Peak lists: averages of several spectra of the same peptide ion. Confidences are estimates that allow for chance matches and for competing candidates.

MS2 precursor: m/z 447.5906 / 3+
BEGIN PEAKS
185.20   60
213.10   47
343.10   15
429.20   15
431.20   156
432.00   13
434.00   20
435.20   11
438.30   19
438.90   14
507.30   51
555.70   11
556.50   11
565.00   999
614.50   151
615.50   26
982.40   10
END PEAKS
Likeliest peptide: IVDFGAELIVHK (90%)
Modifications: none
Chemical formula: C63H101N15O17
Theoretical neutral mass: 1339.7500 Da
Explained intensity: 80%
Bonds covered: 3 of 11
Protein: Probable fructose-2,6-bisphosphatase C732.02c (SPAC732.02c, Q9URZ7)
Species: Schizosaccharomyces pombe
Annotation:
185.20 → a2
213.10 → b2
507.30 → y9++
565.00 → y10++
614.50 → y11++

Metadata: The sample was sourced from Schizosaccharomyces pombe. Peptides were fragmented with CID. MS2 resolution: low (0.5 m/z tolerance).